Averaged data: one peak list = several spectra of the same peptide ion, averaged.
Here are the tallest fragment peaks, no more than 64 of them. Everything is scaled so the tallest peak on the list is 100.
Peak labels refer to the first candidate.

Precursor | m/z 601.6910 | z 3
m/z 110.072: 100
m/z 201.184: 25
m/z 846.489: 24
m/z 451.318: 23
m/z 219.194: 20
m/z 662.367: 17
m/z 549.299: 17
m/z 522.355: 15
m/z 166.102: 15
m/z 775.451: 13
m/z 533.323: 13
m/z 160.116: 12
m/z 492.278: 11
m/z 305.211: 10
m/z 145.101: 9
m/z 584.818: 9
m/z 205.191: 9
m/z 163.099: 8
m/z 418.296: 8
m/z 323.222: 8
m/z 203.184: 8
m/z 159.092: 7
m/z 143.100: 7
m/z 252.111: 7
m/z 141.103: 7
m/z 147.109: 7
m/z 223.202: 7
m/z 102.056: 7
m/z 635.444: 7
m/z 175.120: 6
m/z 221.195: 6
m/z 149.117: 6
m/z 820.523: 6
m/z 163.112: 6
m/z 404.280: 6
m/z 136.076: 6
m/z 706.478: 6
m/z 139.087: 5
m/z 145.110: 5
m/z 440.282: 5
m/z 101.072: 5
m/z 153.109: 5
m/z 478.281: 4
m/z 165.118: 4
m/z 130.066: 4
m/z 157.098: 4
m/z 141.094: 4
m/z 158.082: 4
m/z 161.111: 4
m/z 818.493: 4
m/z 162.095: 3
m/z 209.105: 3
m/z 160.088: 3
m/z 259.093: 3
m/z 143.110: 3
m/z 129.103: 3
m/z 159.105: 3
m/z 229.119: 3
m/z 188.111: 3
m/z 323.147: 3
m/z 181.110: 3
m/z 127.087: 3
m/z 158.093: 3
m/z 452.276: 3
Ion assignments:
- y1, 451.318
- y2, 522.355
- y3, 635.444
- y4, 706.478
- y5, 820.523
- b1, 418.296
- b2, 533.323
- b3, 662.367
- b4, 775.451
- b5, 846.489
- b6++, 492.278
- b7++, 549.299
- b8++, 584.818
- a5, 818.493
- int AH-CO, 181.110
- int AH, 209.105
- int HN, 252.111
- int AHN, 323.147
- Imm-E, 102.056
- Imm-H, 110.072
- cleaved tag, 305.211
Best hit: [iTRAQ8plex]-LDELAHNALAK[iTRAQ8plex] (99%)
Molecular formula: C66[13C]14H135N21[15N]2O23; Backbone bonds with an ion: 10 of 10

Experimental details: Sampled organism(s): Escherichia coli. Fragmentation mode: HCD.